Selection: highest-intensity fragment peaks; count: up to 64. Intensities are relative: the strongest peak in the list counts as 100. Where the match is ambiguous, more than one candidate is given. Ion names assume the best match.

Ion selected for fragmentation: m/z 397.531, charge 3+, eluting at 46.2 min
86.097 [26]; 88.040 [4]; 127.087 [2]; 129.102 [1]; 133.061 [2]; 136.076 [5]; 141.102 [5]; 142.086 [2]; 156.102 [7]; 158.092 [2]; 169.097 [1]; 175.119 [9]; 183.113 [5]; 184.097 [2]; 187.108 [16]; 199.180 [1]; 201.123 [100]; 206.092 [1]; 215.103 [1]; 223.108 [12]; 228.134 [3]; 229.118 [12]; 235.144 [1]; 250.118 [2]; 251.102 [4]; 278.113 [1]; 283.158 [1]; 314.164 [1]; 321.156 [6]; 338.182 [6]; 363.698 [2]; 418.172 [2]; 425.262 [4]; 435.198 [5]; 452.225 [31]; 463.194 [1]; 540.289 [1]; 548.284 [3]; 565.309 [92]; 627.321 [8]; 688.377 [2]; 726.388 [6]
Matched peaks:
  175.119 y1
  425.262 y3
  540.289 y4
  627.321 y5
  314.164 y5++
  726.388 y6
  363.698 y6++
  215.103 b2
  158.092 y1-NH3
  88.040 a1
  187.108 a2
  86.097 Imm-L/I
  136.076 Imm-Y
Possible sequences:
#1 DVSYVSDHLR [0.99]
Formula: C51H79N15O18 | Calculated monoisotopic mass: 1189.5728 Da | Explained intensity: 21% | Bonds covered: 6 of 9 | From protein: Carboxy-processing protease (PBR_0012, D8DXI2) | Residues: 141-150 | Observed mass: 1189.571 Da

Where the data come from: Taxonomy: Segatella baroniae B14. Experimental condition: strain: B14; material: cells; medium: M2-B. Proteolytic enzyme: trypsin. For these measurements the instrument was Q Exactive HF and fragmentation was done by HCD.